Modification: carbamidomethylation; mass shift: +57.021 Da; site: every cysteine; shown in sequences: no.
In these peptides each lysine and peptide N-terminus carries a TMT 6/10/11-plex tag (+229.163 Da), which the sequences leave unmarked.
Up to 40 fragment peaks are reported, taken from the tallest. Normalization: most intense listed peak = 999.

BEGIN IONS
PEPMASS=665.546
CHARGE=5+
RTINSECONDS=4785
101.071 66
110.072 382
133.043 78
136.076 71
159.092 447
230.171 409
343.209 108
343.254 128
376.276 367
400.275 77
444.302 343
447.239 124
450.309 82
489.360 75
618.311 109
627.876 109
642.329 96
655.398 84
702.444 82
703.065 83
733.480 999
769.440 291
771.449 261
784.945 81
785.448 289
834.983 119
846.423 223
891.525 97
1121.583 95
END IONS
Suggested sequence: LTPNNWTLDQCIQTGVDNPGHPFIK, 90%
Calculated mass: 3322.7174 Da
Intensity explained: 64%
Backbone bonds with an ion: 7 of 24
Source protein: Creatine kinase S-type, mitochondrial (ckmt2a, A0A2R9YJH5)
Location: 79-103
Organism: Danio rerio
Neutral mass: 3322.694 Da
Fragment ions:
ion	m/z
immonium Q	101.071
immonium H	110.072
immonium C(cam)	133.043
immonium W	159.092
cleaved tag	230.171
b(1)	343.254
y(1)	376.276
b(2)	444.302
y(2)	489.360
b(4)	655.398
y(4)	733.480
b(5)	769.440

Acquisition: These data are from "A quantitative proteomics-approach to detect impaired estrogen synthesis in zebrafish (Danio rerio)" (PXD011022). Species sampled: Danio rerio. The digest was prepared with trypsin. The instrument was Q Exactive.